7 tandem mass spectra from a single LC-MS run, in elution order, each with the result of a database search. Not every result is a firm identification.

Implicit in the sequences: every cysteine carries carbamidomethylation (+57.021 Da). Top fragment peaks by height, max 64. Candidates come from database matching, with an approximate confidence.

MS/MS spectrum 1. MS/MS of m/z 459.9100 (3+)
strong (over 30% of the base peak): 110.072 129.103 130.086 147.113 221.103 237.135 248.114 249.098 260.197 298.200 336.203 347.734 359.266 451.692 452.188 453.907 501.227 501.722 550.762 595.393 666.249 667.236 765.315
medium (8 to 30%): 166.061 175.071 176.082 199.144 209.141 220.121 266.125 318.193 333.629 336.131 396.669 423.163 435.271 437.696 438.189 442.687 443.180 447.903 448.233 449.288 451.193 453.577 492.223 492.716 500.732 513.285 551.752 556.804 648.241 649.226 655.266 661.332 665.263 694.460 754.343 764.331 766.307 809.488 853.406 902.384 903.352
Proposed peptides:
  QHSSQ[+0.9840]DVHVVLK (secure)
Annotated peaks: 110.072 is imm H, 129.103 is y1-18, 130.086 is y1-17, 147.113 is y1, 175.071 is int. SS, 199.144 is int. VV, 209.141 is int. VH-28, 237.135 is int. VH, 248.114 is b2-18, 249.098 is b2-17, 260.197 is y2, 266.125 is b2, 298.200 is y5^2, 333.629 is b6-18^2, 336.131 is b3-17, 336.203 is int. VHV, 347.734 is y6^2, 359.266 is y3, 423.163 is b4-17, 435.271 is int. VHVV, 449.288 is int. HVVL, 451.692 is b8-18^2, 452.188 is b8-17^2, 453.907 is precursor-18^3, 501.227 is b9-18^2, 501.722 is b9-17^2, 513.285 is y9^2, 550.762 is b10-18^2, 556.804 is y10^2, 595.393 is y5, 666.249 is b6-18, 667.236 is b6-17, 694.460 is y6, 765.315 is b7-18, 766.307 is b7-17, 809.488 is y7, 902.384 is b8-18, 903.352 is b8-17

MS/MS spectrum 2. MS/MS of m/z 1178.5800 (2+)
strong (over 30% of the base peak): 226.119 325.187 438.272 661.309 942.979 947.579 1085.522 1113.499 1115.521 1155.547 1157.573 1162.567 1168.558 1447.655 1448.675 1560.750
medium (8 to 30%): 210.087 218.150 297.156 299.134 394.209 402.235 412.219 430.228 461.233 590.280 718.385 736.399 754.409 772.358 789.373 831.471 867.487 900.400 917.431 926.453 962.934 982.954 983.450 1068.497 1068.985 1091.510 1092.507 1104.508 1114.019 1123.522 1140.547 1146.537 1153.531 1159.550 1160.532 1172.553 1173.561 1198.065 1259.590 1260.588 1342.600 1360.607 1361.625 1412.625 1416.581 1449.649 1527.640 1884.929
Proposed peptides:
  [+42.0106]-LGSTAPQVLSTSSPAQQAENEAK (probable)
Annotated peaks: 218.150 is y2, 297.156 is int. APQ, 325.187 is int. PQV, 438.272 is int. PQVL, 461.233 is y4, 590.280 is y5, 661.309 is y6, 772.358 is y7-17, 789.373 is y7, 900.400 is y8-17, 917.431 is y8, 942.979 is y18^2, 1068.497 is y10-17, 1085.522 is y10, 1092.507 is y22-17^2, 1172.553 is y11, 1259.590 is y12, 1447.655 is y14, 1560.750 is y15, 1884.929 is y18

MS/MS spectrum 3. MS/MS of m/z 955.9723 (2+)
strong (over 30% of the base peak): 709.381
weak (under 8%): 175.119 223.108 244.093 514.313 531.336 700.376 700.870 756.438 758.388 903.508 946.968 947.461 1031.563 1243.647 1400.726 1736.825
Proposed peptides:
  SYQDPSNAQFLESIRR (uncertain)
Annotated peaks: 175.119 is y1, 223.108 is a2, 244.093 is int. QD, 514.313 is y4-17, 531.336 is y4, 700.376 is y12-18^2, 700.870 is y12-17^2, 709.381 is y12^2, 756.438 is y6-17, 758.388 is y13-17^2, 903.508 is y7-17, 946.968 is precursor-18^2, 947.461 is precursor-17^2, 1031.563 is y8-17, 1400.726 is y12-17, 1736.825 is b15

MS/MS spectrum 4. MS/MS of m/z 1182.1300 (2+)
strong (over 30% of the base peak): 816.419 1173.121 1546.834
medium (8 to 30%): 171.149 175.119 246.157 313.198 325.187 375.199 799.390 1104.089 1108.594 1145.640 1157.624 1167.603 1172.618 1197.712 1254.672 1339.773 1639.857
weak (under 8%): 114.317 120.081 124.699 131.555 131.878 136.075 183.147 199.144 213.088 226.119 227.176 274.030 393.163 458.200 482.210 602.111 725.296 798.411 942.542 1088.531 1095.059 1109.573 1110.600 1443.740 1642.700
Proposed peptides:
  VGRPSNIGQAQPIIDQLAEEAR as its M+1 isotope (probable)
Annotated peaks: 175.119 is y1, 226.119 is int. QP, 227.176 is int. II, 246.157 is y2, 313.198 is b3, 375.199 is y3, 798.411 is y7-18, 799.390 is y7-17, 816.419 is y7, 1095.059 is y20-17^2, 1108.594 is b11, 1157.624 is y10, 1172.618 is precursor-18^2, 1173.121 is precursor-17^2, 1254.672 is y11, 1546.834 is b15

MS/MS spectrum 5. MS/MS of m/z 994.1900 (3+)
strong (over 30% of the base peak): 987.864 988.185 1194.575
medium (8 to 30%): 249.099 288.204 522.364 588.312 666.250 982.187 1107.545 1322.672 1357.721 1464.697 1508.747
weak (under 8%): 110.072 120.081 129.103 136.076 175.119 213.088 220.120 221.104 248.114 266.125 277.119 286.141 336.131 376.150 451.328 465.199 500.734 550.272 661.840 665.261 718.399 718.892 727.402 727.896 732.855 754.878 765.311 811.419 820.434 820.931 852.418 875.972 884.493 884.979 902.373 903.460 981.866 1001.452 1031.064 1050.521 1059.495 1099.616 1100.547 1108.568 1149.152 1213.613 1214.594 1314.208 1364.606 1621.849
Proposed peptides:
  QHSSQDVHVVLKLWKSGFSLDNGELR as its M+1 isotope (probable)
Annotated peaks: 110.072 is imm H, 120.081 is imm F, 175.119 is y1, 248.114 is b2-18, 249.099 is b2-17, 266.125 is b2, 288.204 is y2, 336.131 is b3-17, 500.734 is b9-18^2, 550.272 is b10-18^2, 588.312 is y5, 661.840 is y12^2, 665.261 is b6-18, 666.250 is b6-17, 727.402 is b13-18^2, 727.896 is b13-17^2, 754.878 is y13^2, 765.311 is b7-17, 811.419 is y14^2, 820.434 is b14-18^2, 820.931 is b14-17^2, 884.493 is b15-18^2, 884.979 is b15-17^2, 902.373 is b8-17, 903.460 is y8, 987.864 is precursor-18^3, 988.185 is precursor-17^3, 1001.452 is b9-17, 1050.521 is y9, 1099.616 is y19^2, 1107.545 is y10, 1149.152 is y20^2, 1194.575 is y11, 1213.613 is b11-17, 1314.208 is y23^2, 1322.672 is y12, 1357.721 is y24^2, 1508.747 is y13, 1621.849 is y14

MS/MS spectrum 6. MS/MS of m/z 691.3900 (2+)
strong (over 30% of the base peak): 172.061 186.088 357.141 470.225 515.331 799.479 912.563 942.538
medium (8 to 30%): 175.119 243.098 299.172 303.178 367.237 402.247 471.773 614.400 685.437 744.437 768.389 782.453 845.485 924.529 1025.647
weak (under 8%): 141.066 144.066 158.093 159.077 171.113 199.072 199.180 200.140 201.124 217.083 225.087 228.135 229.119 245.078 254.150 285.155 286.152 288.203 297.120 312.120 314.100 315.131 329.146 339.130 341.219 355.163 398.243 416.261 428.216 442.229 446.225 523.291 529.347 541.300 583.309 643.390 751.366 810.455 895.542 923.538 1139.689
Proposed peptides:
  [+42.0106]-EANLLNAVIVQR (probable)
Annotated peaks: 144.066 is a1, 158.093 is y1-17, 171.113 is int. AV, 172.061 is b1, 175.119 is y1, 186.088 is int. AN, 200.140 is int. NL-28, 225.087 is b2-18, 228.135 is int. NL, 243.098 is b2, 285.155 is int. NAV, 286.152 is y2-17, 299.172 is int. ANL, 303.178 is y2, 329.146 is a3, 339.130 is b3-18, 341.219 is int. NLL, 357.141 is b3, 398.243 is int. LNAV, 402.247 is y3, 442.229 is a4, 470.225 is b4, 515.331 is y4, 583.309 is b5, 614.400 is y5, 685.437 is y6, 751.366 is b7-17, 768.389 is b7, 782.453 is y7-17, 799.479 is y7, 895.542 is y8-17, 912.563 is y8, 1025.647 is y9, 1139.689 is y10
Another precursor seems to contribute: ASSSILIDESEPTTNIQIR, charge 3, m/z 692.03; its peaks: 159.077 is b2, 288.203 is y2, 416.261 is y3, 446.225 is b5, 529.347 is y4, 643.390 is y5, 744.437 is y6, 845.485 is y7, 942.538 is y8

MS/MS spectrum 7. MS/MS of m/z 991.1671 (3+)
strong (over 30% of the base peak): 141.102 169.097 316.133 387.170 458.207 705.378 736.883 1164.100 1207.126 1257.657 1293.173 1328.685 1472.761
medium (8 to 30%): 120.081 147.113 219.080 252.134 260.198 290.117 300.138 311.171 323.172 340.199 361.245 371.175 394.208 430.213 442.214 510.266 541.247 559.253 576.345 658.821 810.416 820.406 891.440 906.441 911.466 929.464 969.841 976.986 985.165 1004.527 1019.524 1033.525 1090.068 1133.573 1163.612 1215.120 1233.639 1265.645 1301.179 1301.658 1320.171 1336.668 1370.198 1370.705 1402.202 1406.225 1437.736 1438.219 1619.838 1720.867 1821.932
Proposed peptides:
  PAM[+15.9949]AATSFILMTTFPNKELADESQTLK (secure)
Annotated peaks: 120.081 is imm F, 141.102 is a2, 147.113 is y1, 169.097 is b2, 219.080 is int. AM[+15.9949], 252.134 is b3-64, 260.198 is y2, 290.117 is int. AM[+15.9949]A, 316.133 is b3, 323.172 is b4-64, 340.199 is int. PNK, 361.245 is y3, 387.170 is b4, 394.208 is b5-64, 430.213 is a5, 458.207 is b5, 541.247 is b6-18, 559.253 is b6, 705.378 is y6, 736.883 is y13^2, 810.416 is y14^2, 820.406 is y7, 891.440 is y8, 906.441 is b9, 911.466 is y16^2, 976.986 is y17^2, 985.165 is precursor-18^3, 1004.527 is y9, 1019.524 is b10, 1033.525 is y18^2, 1090.068 is y19^2, 1133.573 is y10, 1163.612 is y20^2, 1207.126 is y21^2, 1257.657 is y22^2, 1293.173 is y23^2, 1320.171 is y24-17^2, 1328.685 is y24^2, 1370.198 is y25-64^2, 1370.705 is y25-64^2+i, 1402.202 is y25^2, 1437.736 is y26^2, 1472.761 is y13, 1619.838 is y14, 1720.867 is y15, 1821.932 is y16

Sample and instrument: Taxon: Homo sapiens. Enzyme used for proteolysis: trypsin. Fragmentation technique: HCD.